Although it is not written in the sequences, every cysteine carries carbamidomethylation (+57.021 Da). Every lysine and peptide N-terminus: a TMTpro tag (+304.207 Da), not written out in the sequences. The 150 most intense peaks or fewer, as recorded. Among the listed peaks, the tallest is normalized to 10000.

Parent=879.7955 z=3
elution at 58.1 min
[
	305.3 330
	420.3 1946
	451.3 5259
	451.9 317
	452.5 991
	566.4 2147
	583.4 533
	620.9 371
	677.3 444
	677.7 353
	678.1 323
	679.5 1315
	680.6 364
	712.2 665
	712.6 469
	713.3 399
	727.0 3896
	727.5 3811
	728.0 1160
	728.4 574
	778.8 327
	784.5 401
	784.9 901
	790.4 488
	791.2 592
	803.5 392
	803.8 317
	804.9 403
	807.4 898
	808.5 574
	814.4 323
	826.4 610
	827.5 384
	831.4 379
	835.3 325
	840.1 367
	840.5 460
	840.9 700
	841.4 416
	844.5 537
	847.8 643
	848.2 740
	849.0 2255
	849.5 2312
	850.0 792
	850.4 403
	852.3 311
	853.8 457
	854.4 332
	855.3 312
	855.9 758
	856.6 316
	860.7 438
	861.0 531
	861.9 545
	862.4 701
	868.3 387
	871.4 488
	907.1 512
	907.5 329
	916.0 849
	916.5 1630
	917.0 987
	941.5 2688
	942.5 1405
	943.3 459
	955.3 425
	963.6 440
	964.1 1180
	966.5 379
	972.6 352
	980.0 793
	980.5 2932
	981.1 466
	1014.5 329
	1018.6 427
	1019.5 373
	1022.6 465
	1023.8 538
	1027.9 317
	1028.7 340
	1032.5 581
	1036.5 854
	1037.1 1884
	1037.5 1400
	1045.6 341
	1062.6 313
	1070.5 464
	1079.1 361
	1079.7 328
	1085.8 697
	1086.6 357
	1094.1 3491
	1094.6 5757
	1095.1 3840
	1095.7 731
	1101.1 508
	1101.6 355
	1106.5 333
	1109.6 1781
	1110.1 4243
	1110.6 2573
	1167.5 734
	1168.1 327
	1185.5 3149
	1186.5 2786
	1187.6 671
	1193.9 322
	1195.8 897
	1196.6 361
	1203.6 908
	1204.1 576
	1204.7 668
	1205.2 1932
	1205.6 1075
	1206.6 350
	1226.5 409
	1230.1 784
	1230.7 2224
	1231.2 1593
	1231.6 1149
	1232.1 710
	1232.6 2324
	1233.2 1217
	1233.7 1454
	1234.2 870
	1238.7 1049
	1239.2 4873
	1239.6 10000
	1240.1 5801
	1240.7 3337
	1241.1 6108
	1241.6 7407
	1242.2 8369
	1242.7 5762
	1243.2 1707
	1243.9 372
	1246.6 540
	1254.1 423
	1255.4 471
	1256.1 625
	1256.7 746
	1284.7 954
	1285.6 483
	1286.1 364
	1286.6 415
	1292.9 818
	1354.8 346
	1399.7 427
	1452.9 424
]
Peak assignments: 451.3 is y1+ +K, 566.4 is y2+ +D, 679.5 is y3+ +L, 807.4 is y4+ +Q, 1239.6 is y5+ +K, 1452.9 is y7+ +VN, 727.0 is y7++, 784.9 is y8++ +D, 849.5 is y9++ +E, 1109.6 is y13++, 420.3 is b1+ +D, 826.4 is b4+ +YEN, 941.5 is b5+ +D, 1070.5 is b6+ +E, 1185.5 is b7+ +D, 1284.7 is b8+ +V, 916.0 is b10++ +NK, 1036.5 is b12++ +QL, 1094.1 is b13++ +D, 680.6 is y3+ isotope, 827.5 is b4+ isotope, 942.5 is b5+ isotope, 1186.5 is b7+ isotope, 1285.6 is b8+ isotope
Sequences that fit:
  DYENDEDVNKQLDK | secure
Mods: only the fixed ones
Elemental formula: C95[13C]21H184N22[15N]6O40
Bond coverage: 11 of 13
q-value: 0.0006
Source protein: Trafficking protein particle complex subunit 3 (TRAPPC3, O43617)
Location: 33-46
Species: Homo sapiens
Observed mass: 2636.365 Da

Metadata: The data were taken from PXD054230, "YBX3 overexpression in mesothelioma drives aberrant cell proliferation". Sample species: Homo sapiens. Experimental condition: material: cultured cells; mixed conditions: mesothelioma patient-derived cell lines 7T, 8T, 13T and healthy primary control cells. Digestion protease: trypsin. Tandem mass spectra were obtained on Orbitrap Fusion Lumos by means of CID fragmentation. Fragment tolerance: 0.5 m/z.